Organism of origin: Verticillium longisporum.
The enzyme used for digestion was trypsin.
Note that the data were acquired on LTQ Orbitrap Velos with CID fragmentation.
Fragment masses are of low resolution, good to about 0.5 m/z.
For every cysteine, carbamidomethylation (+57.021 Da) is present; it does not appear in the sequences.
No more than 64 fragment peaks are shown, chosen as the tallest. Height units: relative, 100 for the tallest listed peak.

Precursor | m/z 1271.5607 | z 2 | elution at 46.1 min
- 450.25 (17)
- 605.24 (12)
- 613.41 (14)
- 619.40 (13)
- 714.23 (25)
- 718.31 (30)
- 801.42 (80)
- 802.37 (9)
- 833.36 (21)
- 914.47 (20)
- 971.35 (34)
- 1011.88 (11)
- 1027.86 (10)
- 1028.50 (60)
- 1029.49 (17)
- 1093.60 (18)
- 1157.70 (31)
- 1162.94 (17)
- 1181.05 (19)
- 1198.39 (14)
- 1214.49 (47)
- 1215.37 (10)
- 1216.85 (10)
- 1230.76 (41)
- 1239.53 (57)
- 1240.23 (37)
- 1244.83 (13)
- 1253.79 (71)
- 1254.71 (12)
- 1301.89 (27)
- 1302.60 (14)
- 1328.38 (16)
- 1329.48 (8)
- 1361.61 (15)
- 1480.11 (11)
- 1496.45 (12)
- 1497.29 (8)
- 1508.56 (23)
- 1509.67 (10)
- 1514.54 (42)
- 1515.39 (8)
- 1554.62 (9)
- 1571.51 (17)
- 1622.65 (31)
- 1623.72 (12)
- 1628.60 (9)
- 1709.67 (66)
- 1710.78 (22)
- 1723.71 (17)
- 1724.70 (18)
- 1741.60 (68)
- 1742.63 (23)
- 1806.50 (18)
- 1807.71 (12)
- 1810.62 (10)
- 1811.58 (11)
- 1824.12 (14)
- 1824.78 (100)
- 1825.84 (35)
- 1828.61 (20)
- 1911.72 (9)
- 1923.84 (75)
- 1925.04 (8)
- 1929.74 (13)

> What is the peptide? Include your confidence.
1) IDQYVVDSNM[Oxidation]M[Oxidation]WGGLSTYDTSK	almost certain, 99%

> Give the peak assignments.
450.25: y4 | 613.41: y5 | 619.40: b5 | 714.23: y6 | 718.31: b6 | 801.42: y7 | 802.37: y7 13C | 833.36: b7 | 914.47: y8 | 971.35: y9 | 1011.88: y18^2 | 1028.50: y10 | 1029.49: y10 13C | 1093.60: y19^2 | 1157.70: y20^2 | 1214.49: y11 | 1215.37: y11 13C | 1328.38: b11 | 1329.48: b11 13C | 1361.61: y12 | 1496.45: b12-H2O | 1497.29: b12-H2O 13C | 1508.56: y13 | 1509.67: y13 13C | 1514.54: b12 | 1515.39: b12 13C | 1554.62: b13-NH3 | 1571.51: b13 | 1622.65: y14 | 1623.72: y14 13C | 1628.60: b14 | 1709.67: y15 | 1710.78: y15 13C | 1723.71: b15-H2O | 1741.60: b15 | 1742.63: b15 13C | 1810.62: b16-H2O | 1811.58: b16-H2O 13C | 1824.78: y16 | 1825.84: y16 13C | 1828.61: b16 | 1911.72: b17-H2O | 1923.84: y17 | 1929.74: b17

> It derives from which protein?
FAD-binding PCMH-type domain-containing protein (BN1723_017556, A0A0G4L740), residues 311 to 332 (other genes whose proteins hold it: 2).

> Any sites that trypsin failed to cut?
No missed cleavages.

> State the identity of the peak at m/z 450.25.
The peak at m/z 450.25 is y4: the last 4 residues (DTSK), charge 1+.